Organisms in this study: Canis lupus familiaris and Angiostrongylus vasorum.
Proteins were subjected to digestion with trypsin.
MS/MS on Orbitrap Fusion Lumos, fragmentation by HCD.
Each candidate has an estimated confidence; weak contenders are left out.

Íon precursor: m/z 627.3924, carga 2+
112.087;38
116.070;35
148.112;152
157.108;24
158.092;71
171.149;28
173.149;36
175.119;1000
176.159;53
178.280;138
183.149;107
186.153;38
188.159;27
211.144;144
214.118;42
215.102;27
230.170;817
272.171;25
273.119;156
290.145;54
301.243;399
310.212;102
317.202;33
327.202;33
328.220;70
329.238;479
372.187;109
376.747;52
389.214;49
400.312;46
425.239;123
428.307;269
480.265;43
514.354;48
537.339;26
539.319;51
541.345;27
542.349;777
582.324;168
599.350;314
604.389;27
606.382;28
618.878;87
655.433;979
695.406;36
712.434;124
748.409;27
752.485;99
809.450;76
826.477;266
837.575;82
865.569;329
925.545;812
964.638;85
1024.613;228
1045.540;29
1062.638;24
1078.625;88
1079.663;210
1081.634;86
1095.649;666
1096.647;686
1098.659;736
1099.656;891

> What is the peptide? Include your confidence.
1. (tmt)-VVNLPIVDR (99%)

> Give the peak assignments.
112.087 is immonium R-NH3, 157.108 is y1-H2O, 158.092 is y1-NH3, 175.119 is y1, 183.149 is int LP-CO, 211.144 is int LP, 214.118 is int VN, 215.102 is int VD, 230.170 is cleaved tag, 273.119 is y2-NH3, 290.145 is y2, 301.243 is a1, 310.212 is int PIV, 327.202 is int VNL, 329.238 is b1, 372.187 is y3-NH3, 389.214 is y3, 400.312 is a2, 425.239 is int PIVD, 428.307 is b2, 514.354 is a3, 542.349 is b3, 582.324 is y5-NH3, 599.350 is y5, 618.878 is parent-NH3^2, 655.433 is b4, 695.406 is y6-NH3, 712.434 is y6, 752.485 is b5, 809.450 is y7-NH3, 826.477 is y7, 837.575 is a6, 865.569 is b6, 925.545 is y8, 964.638 is b7, 1062.638 is b8-NH3, 1079.663 is b8

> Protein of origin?
Prothrombin (F2, A0A8C0SEK6, Canis lupus), residues 539 to 547.